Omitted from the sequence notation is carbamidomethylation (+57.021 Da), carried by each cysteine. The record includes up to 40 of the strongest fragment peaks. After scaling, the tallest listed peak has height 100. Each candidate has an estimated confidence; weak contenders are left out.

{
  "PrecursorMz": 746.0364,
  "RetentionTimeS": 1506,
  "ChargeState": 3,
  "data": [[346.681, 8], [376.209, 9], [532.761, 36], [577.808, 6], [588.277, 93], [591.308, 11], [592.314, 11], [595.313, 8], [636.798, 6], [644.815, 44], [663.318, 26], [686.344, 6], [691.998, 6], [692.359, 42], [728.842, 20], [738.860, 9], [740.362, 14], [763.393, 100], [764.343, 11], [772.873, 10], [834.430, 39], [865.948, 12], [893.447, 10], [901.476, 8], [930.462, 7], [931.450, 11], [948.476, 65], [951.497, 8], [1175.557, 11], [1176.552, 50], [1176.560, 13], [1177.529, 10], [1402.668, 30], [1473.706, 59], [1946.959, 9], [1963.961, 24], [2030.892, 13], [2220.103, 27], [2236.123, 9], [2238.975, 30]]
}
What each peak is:
346.681,y(6)^2
588.277,b(11)^2
591.308,y(5)
595.313,y(11)^2
644.815,b(12)^2
663.318,b(6)
692.359,y(6)
728.842,b(14)-17^2
738.860,y(14)^2
740.362,p-17^3
763.393,y(7)
772.873,b(15)^2
834.430,y(8)
930.462,y(9)-18
931.450,y(9)-17
948.476,y(9)
1175.557,b(11)
1176.560,b(11) M+1
1402.668,b(13)
1473.706,b(14)
1946.959,y(18)-17
1963.961,y(18)
Top candidate: SGQYARPTDAQINAATSQTQK
Confidence in the match: 0.99
PTMs: none
Explained intensity: 71%
Observed mass: 2235.087 Da
Stretches of unproven order: S1-Q3, Y4-R6, T8-A10, S17-K21

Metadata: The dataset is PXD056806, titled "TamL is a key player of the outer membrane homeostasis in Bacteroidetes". Material from Flavobacterium johnsoniae was analysed. Digestion protease: trypsin. Mass spectrometer used: timsTOF Pro.